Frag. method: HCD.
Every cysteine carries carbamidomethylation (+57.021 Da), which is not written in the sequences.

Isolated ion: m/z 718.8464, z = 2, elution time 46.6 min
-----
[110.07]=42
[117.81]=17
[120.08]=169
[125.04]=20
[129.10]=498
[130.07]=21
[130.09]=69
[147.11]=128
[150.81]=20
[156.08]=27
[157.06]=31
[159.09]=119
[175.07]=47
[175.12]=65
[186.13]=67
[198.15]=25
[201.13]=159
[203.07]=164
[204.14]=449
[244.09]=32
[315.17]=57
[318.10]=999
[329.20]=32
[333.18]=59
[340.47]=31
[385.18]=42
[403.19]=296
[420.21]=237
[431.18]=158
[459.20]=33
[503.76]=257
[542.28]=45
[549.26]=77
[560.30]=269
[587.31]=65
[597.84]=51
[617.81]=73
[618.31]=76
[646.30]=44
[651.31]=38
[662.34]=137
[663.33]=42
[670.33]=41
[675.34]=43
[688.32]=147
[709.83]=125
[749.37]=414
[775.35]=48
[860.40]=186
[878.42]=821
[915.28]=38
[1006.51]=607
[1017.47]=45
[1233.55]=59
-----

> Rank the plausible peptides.
SDDIKESLESEGK - confident, 99%

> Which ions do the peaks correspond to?
129.10 is y1-18; 130.09 is y1-17; 147.11 is y1; 175.07 is a2; 186.13 is y2-18; 201.13 is internal SL; 203.07 is b2; 204.14 is y2; 315.17 is y3-18; 318.10 is b3; 333.18 is y3; 403.19 is y4-17; 420.21 is y4; 431.18 is b4; 503.76 is y9^2+; 549.26 is y5; 560.30 is y10^2+; 617.81 is y11^2+; 618.31 is y11^2+ isotope; 662.34 is y6; 675.34 is y12^2+; 688.32 is b6; 709.83 is precursor-18^2+; 749.37 is y7; 775.35 is b7; 860.40 is y8-18; 878.42 is y8; 1006.51 is y9; 1017.47 is b9; 1233.55 is b11

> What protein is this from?
Arginyl-tRNA--protein transferase 1 (ATE1, O95260), residues 144 to 156.

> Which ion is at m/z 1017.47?
The signal at m/z 1017.47 is annotated b9: the first 9 residues (SDDIKESLE), charge 1+.

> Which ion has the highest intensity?
m/z 318.10 is labelled b3, which refers to the first 3 residues (SDD), charge 1+.